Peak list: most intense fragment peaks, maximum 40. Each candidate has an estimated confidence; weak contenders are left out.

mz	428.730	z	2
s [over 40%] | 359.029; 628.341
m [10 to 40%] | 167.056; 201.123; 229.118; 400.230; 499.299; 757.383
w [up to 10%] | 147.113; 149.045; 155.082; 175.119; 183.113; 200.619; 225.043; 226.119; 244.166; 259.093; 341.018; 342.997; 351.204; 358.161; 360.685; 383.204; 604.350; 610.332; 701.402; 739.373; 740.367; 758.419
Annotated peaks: 175.119 -> y1; 201.123 -> a2; 226.119 -> int(PQ); 229.118 -> b2; 259.093 -> int(EE); 358.161 -> b3; 383.204 -> y3-17; 400.230 -> y3; 499.299 -> y4; 610.332 -> y5-18; 628.341 -> y5; 739.373 -> y6-18; 757.383 -> y6
Match: VEEVPQR - 0.99
Modifications: none; Cleavages seen: 5 of 6; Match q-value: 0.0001; Source protein: Ankyrin repeat domain-containing protein 11 (Ankrd11, E9Q4F7); Organism: Mus musculus; Residues whose order the peaks leave open: P5-Q6

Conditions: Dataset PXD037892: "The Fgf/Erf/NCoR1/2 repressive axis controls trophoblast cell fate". Source organism: Mus musculus. enzyme=trypsin. These are HCD spectra.